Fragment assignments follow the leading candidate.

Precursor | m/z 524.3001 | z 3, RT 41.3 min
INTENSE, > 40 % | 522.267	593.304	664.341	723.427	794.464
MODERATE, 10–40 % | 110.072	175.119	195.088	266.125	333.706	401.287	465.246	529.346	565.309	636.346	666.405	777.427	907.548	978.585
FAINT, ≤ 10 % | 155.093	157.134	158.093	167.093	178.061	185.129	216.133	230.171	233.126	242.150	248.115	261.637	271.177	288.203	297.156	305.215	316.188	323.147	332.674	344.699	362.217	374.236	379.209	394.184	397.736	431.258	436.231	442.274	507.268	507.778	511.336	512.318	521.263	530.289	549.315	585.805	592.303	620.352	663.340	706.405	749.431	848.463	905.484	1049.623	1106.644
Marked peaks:
- immonium H, 110.072
- int AL-CO, 157.134
- y1-NH3, 158.093
- int GH-CO, 167.093
- y1, 175.119
- int AL, 185.129
- int GH, 195.088
- int QL, 242.150
- int HQ, 266.125
- y2-NH3, 271.177
- y2, 288.203
- cleaved tag, 305.215
- int GHQ, 323.147
- y5^2, 333.706
- y6^2, 362.217
- int HQL, 379.209
- int AGHQ, 394.184
- y7^2, 397.736
- y3, 401.287
- int GHQL, 436.231
- b1, 465.246
- y4-H2O, 511.336
- y4-NH3, 512.318
- b2, 522.267
- y4, 529.346
- a3, 565.309
- b9^2, 585.805
- b3, 593.304
- a4, 636.346
- b4, 664.341
- y5, 666.405
- y6-NH3, 706.405
- y6, 723.427
- a5, 749.431
- b5, 777.427
- y7, 794.464
- b6, 848.463
- b7, 905.484
- y8, 907.548
- y9, 978.585
- y10, 1049.623
- y11, 1106.644
Sequences that fit: {"(+304.21)-C(+57.02)GAALAGHQLIR": "99%"}
Theoretical neutral mass: 1569.8734 Da
Error: +3.2 ppm
Bonds covered: 11 of 11
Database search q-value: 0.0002
From protein: DNA-dependent protein kinase catalytic subunit (PRKDC, P78527)
Observed mass: 1569.878 Da
Order not shown by the fragments: none

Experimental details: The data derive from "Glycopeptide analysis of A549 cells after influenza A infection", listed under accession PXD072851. Cells lysed in strong lysis buffer, trypsin digestion, TMT labelling, glycopeptide enrichment with phenylboronic acid beads (glyco proteome), off-line pre-fractionation, nano-LC-MS/MS on Orbitrap (Q Exactive Plus / Exploris 480). The sample: organism: Homo sapiens; influenza A virus; strain: A549; material: cells; fraction: F13. The digesting enzyme was trypsin. The data were collected using HCD fragmentation.